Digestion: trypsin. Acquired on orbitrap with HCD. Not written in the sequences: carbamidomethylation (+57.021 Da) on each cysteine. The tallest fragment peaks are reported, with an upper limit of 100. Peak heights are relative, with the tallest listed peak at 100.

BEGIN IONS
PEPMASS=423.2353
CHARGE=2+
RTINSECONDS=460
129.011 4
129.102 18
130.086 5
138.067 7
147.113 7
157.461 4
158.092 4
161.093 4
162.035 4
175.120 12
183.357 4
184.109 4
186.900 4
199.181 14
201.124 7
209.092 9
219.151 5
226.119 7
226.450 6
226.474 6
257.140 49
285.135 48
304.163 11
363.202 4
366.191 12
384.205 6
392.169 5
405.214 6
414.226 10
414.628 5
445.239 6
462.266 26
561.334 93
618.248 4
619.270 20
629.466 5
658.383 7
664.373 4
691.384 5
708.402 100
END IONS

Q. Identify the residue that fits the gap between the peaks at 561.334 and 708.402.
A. A gap of 147.068 fits phenylalanine (F), residue mass 147.068.

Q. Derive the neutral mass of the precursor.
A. It comes to 844.456 Da, via (m/z − 1.00728) × 2.

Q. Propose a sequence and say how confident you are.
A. HFVVTSR (confidence 99%)

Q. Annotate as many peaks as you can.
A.
  158.092 y1-NH3+
  175.120 y1+
  201.124 internal VT
  257.140 a2+
  285.135 b2+
  363.202 y3+
  366.191 b3-H2O+
  384.205 b3+
  414.226 parent-H2O++
  445.239 y4-NH3+
  462.266 y4+
  561.334 y5+
  691.384 y6-NH3+
  708.402 y6+

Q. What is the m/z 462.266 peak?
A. The peak at m/z 462.266 is y4+: the last 4 residues (VTSR), charge 1+.